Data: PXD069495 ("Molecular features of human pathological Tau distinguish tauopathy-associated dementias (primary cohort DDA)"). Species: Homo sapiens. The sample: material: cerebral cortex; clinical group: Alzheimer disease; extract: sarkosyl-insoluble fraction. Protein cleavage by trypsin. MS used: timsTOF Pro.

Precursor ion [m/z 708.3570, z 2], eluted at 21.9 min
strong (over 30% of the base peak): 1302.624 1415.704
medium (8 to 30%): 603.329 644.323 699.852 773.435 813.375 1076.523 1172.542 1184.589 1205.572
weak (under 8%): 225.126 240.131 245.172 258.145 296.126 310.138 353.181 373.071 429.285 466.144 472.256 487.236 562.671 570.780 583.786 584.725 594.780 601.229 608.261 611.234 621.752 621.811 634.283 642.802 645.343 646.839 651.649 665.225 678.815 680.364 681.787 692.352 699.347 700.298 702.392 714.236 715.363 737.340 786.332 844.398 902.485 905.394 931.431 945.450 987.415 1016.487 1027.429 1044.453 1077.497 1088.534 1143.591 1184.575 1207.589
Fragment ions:
m/z 429.285: y4
m/z 594.780: y10-NH3 2+
m/z 601.229: internal PEC[+71.0371]EA
m/z 603.329: y5
m/z 642.802: y11-H2O 2+
m/z 699.347: prec-H2O 2+
m/z 699.852: prec-NH3 2+
m/z 700.298: internal PEC[+71.0371]EAV
m/z 702.392: y6
m/z 773.435: y7
m/z 813.375: b7
m/z 902.485: y8
m/z 987.415: b8
m/z 1044.453: b9
m/z 1076.523: y9
m/z 1172.542: b10
m/z 1205.572: y10
m/z 1302.624: y11
m/z 1415.704: prec
Candidates:
1. LPEC[+71.0371]EAVC[+71.0371]GKPK: 99%
Modified residues: propionamide on C4 and propionamide on C8
Elemental formula: C60H102N16O19S2
Precursor mass error: +3.2 ppm
Cleavages seen: 10 of 11
Neutral mass: 1414.699 Da
Residues the ladder does not order: P11-K12